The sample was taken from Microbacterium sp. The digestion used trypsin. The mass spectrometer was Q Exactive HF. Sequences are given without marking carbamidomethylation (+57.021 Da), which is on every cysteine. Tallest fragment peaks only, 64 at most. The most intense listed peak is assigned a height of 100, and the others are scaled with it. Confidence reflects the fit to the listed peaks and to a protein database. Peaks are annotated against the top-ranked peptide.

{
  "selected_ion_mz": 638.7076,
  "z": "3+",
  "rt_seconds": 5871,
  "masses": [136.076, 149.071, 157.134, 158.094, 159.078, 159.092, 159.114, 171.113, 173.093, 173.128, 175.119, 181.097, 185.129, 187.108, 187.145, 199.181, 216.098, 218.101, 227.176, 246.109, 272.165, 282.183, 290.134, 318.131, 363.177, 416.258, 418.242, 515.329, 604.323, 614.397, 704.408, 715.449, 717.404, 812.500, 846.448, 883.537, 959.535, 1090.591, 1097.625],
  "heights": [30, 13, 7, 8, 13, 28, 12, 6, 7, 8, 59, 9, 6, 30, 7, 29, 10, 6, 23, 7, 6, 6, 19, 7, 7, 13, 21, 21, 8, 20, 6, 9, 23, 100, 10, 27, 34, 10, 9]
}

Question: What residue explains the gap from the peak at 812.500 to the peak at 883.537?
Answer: The observed gap, 71.037, agrees with the residue mass of alanine (A), 71.037.

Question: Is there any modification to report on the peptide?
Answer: No, there is none to report.

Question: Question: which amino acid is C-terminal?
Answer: Arginine, R.

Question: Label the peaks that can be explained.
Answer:
* 175.119 = y1 +R
* 416.258 = y4 +AVA
* 515.329 = y5 +V
* 614.397 = y6 +V
* 715.449 = y7 +T
* 812.500 = y8 +P
* 883.537 = y9 +A
* 1097.625 = y11 +DV
* 227.176 = b2 +IL
* 704.408 = b7
* 158.094 = y1-NH3
* 199.181 = a2
* 157.134 = internal LA-CO
* 171.113 = internal VA
* 173.093 = internal AT
* 185.129 = internal LA
* 136.076 = imm. Y

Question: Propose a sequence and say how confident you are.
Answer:
#1 ILAATAYLDVAPTVVAVAR (99%)

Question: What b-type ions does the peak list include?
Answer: b2 and b7.

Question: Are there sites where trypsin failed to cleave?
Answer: It has none.